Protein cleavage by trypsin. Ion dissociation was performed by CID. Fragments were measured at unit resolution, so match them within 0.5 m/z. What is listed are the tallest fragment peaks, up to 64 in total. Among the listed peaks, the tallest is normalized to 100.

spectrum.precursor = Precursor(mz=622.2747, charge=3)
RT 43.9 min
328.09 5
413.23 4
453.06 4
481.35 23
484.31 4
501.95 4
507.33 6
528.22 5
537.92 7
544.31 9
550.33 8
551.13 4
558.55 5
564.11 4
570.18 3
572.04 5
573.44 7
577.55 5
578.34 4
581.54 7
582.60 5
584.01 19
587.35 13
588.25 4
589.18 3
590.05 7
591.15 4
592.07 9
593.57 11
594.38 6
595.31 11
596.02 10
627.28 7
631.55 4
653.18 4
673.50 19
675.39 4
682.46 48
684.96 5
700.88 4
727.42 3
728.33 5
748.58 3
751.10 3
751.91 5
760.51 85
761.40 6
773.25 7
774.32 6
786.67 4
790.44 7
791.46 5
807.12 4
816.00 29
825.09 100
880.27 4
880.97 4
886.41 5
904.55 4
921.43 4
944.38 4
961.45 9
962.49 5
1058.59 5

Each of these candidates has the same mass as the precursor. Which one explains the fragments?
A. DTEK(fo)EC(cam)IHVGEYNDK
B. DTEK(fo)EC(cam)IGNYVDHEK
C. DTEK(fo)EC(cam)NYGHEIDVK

B. How many b and y ions does each candidate match? 11 for A, 15 for B and 8 for C.

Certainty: high, 90%
Interpreted peaks:
| m/z | ion |
|---|---|
| 413.23 | y3 |
| 481.35 | b8^2+ or y8^2+ |
| 528.22 | y4 |
| 584.01 | y14^3+ |
| 627.28 | y5 |
| 673.50 | y11-H2O^2+ |
| 682.46 | y11^2+ |
| 760.51 | y12^2+ |
| 790.44 | y6 |
| 816.00 | y13-H2O^2+ |
| 825.09 | y13^2+ |
| 961.45 | y8 or b8 |